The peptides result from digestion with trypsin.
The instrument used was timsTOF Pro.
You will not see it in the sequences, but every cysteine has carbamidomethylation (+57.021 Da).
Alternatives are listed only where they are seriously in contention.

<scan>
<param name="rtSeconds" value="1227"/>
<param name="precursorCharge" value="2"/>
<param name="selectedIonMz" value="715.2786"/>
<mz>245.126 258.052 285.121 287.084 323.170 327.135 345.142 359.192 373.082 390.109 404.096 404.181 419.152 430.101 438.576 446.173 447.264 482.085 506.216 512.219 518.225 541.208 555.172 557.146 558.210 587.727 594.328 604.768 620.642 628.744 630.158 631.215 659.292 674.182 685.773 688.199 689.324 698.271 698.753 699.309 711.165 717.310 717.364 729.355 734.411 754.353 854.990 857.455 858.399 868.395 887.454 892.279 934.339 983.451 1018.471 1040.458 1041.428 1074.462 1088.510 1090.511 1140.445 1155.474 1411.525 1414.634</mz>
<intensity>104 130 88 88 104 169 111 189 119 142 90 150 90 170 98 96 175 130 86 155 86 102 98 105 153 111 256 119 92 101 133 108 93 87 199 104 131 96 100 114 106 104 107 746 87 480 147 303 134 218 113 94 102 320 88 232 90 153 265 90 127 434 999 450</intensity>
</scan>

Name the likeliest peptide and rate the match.
CNDGDNCFSGVGK (0.99)

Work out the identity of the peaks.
[(447.264, "y5"), (594.328, "y6"), (754.353, "y7"), (868.395, "y8"), (1040.458, "y10"), (1155.474, "y11"), (390.109, "b3"), (512.219, "y10-NH3^2"), (258.052, "b2-NH3"), (373.082, "b3-NH3"), (430.101, "b4-NH3")]